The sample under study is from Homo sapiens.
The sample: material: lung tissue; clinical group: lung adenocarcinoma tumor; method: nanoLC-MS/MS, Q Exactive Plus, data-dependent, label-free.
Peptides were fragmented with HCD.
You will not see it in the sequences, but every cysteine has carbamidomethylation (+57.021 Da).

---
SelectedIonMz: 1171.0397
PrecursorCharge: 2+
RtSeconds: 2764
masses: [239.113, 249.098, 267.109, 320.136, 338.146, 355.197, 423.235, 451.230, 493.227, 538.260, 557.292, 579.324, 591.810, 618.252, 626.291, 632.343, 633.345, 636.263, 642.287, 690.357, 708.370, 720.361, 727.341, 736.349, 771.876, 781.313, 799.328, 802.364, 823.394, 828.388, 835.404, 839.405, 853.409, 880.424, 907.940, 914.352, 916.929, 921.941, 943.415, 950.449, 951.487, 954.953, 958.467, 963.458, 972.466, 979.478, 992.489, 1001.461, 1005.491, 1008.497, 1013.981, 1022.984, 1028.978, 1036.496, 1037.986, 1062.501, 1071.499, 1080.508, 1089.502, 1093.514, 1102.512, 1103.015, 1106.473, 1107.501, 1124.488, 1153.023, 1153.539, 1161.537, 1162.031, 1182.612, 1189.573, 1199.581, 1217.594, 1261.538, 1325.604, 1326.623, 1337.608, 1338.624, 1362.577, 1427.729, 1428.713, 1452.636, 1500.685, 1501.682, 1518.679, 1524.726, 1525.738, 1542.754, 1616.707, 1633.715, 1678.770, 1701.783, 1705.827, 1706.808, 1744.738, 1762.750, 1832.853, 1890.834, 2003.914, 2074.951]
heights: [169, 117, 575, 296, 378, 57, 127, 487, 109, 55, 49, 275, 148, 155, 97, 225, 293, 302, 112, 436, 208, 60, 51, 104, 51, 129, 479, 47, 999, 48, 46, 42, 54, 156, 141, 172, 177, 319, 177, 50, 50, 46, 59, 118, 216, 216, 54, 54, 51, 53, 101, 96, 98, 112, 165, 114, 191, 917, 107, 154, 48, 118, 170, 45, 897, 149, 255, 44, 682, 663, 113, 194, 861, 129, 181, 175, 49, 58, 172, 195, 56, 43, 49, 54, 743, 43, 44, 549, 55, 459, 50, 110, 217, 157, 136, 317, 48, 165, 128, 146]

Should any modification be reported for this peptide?
Yes. The peptide carries the following: deamidation on N7.

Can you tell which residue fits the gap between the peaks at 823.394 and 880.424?
A residue mass of 57.021, that of glycine (G), matches the observed gap of 57.030.

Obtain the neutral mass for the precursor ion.
2340.065 Da; that is (m/z − 1.00728) times 2.

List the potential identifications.
- HEALKEN[Deamidated]GVTHPIDYHTTDY (0.99)

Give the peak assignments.
mz,ion
823.394,b7
1080.508,b19^2
1124.488,y9
1217.594,b11
1518.679,y13
1162.031,precursor-18^2
267.109,b2
1542.754,b14
451.230,b4
799.328,y6
1633.715,y14
690.357,b6-18
338.146,b3
921.941,b16^2
1762.750,y15
636.263,y5
320.136,b3-18
579.324,b5
1705.827,b15
972.466,b17^2
979.478,b9
708.370,b6
1427.729,b13
1199.581,b11-18
1071.499,b19-18^2
1362.577,y11
914.352,y7
1106.473,y9-18
239.113,a2
1037.986,y18^2
1890.834,y16
880.424,b8
618.252,y5-18
1093.514,y19-18^2
2074.951,y18
1744.738,y15-18
1261.538,y10
781.313,y6-18
2003.914,y17
423.235,a4
963.458,b17-18^2
1103.015,y19^2 M+1
249.098,b2-18
1013.981,b18-18^2
1028.978,y18-18^2
626.291,internal-PIDYH
1022.984,b18^2
1616.707,y14-17
853.409,b15^2
1501.682,y13-18 M+1
727.341,internal-PIDYHT
771.876,b14^2
951.487,a9
1500.685,y13-18
1102.512,y19^2
1525.738,b14-17
1524.726,b14-18

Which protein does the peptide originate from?
Synaptic vesicle membrane protein VAT-1 homolog (VAT1, Q99536), residues 226 to 245.